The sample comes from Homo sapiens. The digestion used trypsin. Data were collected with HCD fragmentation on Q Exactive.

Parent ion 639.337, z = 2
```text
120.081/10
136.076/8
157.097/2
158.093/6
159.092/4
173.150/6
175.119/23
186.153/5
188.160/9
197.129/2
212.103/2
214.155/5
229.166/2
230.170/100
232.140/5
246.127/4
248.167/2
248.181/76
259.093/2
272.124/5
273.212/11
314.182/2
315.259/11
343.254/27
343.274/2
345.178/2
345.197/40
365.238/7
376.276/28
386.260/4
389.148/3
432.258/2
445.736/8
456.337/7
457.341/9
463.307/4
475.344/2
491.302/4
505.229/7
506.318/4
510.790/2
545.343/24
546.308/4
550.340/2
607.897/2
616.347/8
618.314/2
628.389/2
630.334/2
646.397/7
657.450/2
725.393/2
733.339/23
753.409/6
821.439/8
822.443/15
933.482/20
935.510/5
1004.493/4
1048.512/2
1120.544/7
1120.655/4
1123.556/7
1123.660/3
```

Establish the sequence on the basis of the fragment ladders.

The precursor has m/z 639.337 and charge 2+, which gives a neutral mass of 1276.659 Da.

y series | from C-terminus | start H2O + H+ (19.018):
y1 175.119: +156.101 = R
y(n) 432.258: +257.139 = possibly R + T (order not shown)
y(n) 545.343: +113.085 = L/I
y(n) 933.482: +388.139 = residues not identified by this step
How far from the last y ion to MH+? 344.18 = a mass that would fit D, after taking off the terminal +229.16

Beginning at a proton (1.007), read the b ions from the N-terminus:
b1 345.197: +344.190 = a mass that would fit D, after taking off the terminal +229.16
b2 505.229: +160.032 = C(+57.02)
b3 618.314: +113.085 = L/I
b4 733.339: +115.025 = D
b(n) 1004.493: +271.154 = residues not identified by this step
From the final b ion to the whole peptide (MH+ minus water): 255.16 = possibly R + V (order not shown)

From b 1004.493, y 432.258 and the neutral mass: 158.08 = possibly A + S, or G + T (order not shown)
From b 1004.493, y 175.119 and the neutral mass: 99.06 = V

Reading, N- to C-terminus: [gap 344.190]C[+57.0215]LDL[gap 158.08]VR (unresolved stretches are given as masses). Each L may be isoleucine.

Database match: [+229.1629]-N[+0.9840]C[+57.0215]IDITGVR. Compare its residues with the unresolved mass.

344.190 = [+229.1629]-N[+0.9840] (calculated 344.190)
158.08 = TG (calculated 158.069)
Whole peptide: calculated 1276.665 Da, measured 1276.659.

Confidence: almost certain, 99%
Annotated peaks: 230.17 (tag ion), 345.20 (b1), 545.34 (y5), 175.12 (y1), 733.34 (b4), 933.48 (y8), 505.23 (b2), 158.09 (y1-NH3), 1004.49 (b7), 389.15 (internal C[+57.0215]ID), 314.18 (y3-NH3), 432.26 (y4), 630.33 (precursor-H2O++), 618.31 (b3)